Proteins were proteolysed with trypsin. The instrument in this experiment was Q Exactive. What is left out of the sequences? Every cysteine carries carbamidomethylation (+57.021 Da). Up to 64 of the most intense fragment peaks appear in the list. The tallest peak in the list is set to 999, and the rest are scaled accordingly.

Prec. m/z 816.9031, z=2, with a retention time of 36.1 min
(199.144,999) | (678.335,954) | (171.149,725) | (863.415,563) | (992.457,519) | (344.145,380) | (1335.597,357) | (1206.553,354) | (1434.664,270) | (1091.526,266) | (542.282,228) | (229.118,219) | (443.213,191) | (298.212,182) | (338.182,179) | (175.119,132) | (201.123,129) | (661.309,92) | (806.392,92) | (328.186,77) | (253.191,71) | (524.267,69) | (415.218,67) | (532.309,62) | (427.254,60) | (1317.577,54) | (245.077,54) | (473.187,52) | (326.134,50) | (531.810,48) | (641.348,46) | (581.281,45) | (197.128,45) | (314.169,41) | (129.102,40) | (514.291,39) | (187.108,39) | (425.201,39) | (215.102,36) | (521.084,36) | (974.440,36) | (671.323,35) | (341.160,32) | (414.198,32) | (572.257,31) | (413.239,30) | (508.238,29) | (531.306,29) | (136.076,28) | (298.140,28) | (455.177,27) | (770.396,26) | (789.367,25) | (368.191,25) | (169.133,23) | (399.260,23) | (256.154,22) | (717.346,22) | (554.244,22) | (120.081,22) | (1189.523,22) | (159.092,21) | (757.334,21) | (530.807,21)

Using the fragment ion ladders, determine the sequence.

Neutral mass 1631.792 Da (precursor m/z 816.9031, 2+).

y ladder as read from the C-terminus, with water plus a proton (19.018) as the base:
y1 175.119: +156.101 = R
y2 338.182: +163.063 = Y
y4 581.281: +243.099 = possibly D + Q, or E + N, or G + W (order not shown)
y5 678.335: +97.054 = P
y6 806.392: +128.057 = Q
y7 863.415: +57.023 = G
y8 992.457: +129.042 = E
y9 1091.526: +99.069 = V
y10 1206.553: +115.027 = D
y11 1335.597: +129.044 = E
y12 1434.664: +99.067 = V
MH+ - last y ion: 198.13 = a gap consistent with V + V

Take a proton (1.007) as the start and read the b series from the N-terminus:
b2 199.144: +198.137 = a gap consistent with V + V
b3 298.212: +99.068 = V
b4 427.254: +129.042 = E
b5 542.282: +115.028 = D
b6 641.348: +99.066 = V
b7 770.396: +129.048 = E

From these steps alone: [gap 198.137]VEDVEGQP[gap 243.099]YR.

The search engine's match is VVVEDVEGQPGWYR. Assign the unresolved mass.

The gap of 198.137 is VV, calculated 198.137.
The gap of 243.099 is GW, calculated 243.101.
The peptide's calculated mass is 1631.794 Da.

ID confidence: 0.99
Assigned peaks:
m/z 136.076: Y immonium
m/z 159.092: W immonium
m/z 171.149: a2
m/z 175.119: y1
m/z 187.108: int. DV-CO
m/z 199.144: b2
m/z 201.123: int. VE-CO
m/z 215.102: int. DV
m/z 229.118: int. VE
m/z 245.077: int. ED
m/z 298.212: b3
m/z 326.134: int. VED-H2O
m/z 328.186: int. VVE
m/z 338.182: y2
m/z 341.160: int. PGW
m/z 344.145: int. VED
m/z 399.260: a4
m/z 414.198: int. VEGQ
m/z 427.254: b4
m/z 443.213: int. VVED
m/z 473.187: int. EDVE
m/z 542.282: b5
m/z 581.281: y4
m/z 641.348: b6
m/z 661.309: y5-NH3
m/z 678.335: y5
m/z 770.396: b7
m/z 789.367: y6-NH3
m/z 806.392: y6
m/z 863.415: y7
m/z 974.440: y8-H2O
m/z 992.457: y8
m/z 1091.526: y9
m/z 1189.523: y10-NH3
m/z 1206.553: y10
m/z 1317.577: y11-H2O
m/z 1335.597: y11
m/z 1434.664: y12